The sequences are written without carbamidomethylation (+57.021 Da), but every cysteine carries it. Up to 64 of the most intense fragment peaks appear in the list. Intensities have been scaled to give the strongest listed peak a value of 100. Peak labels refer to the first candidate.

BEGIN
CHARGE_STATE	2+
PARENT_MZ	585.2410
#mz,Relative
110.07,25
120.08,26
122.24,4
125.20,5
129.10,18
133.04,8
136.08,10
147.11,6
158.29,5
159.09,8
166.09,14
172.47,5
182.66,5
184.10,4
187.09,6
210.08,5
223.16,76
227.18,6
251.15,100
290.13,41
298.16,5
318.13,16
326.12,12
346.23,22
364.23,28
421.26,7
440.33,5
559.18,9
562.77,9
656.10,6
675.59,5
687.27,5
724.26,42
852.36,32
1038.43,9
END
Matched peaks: y1 166.09; y2 326.12; y6 724.26; y7 852.36; y8 1038.43; b2 318.13; a2 290.13; PGDEC internal 559.18; imm(F) 120.08; imm(C(cam)) 133.04; imm(W) 159.09
Ranked matches:
1. MWKPGDECF 99%
Molecular formula: C52H72N12O15S2; Calculated monoisotopic mass: 1168.4682 Da; Explained intensity: 37%; Backbone bonds with an ion: 5 of 8; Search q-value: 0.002; From protein: Tudor domain-containing protein 3 (TDRD3, Q9H7E2); Protein positions: 555-563; Species: Homo sapiens; Measured neutral mass: 1168.467 Da

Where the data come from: Derived from Homo sapiens. Conditions of this sample: strain: HEK293T; material: cell lysate immunoprecipitate; genotype: overexpression of tagged ZMYND8, ubiquitin and SPOP. Digestion enzyme: trypsin. The spectra were recorded on LTQ Orbitrap Elite. These are deconvoluted peaks, so an ion of higher charge, the precursor included, can appear at its 1+ m/z.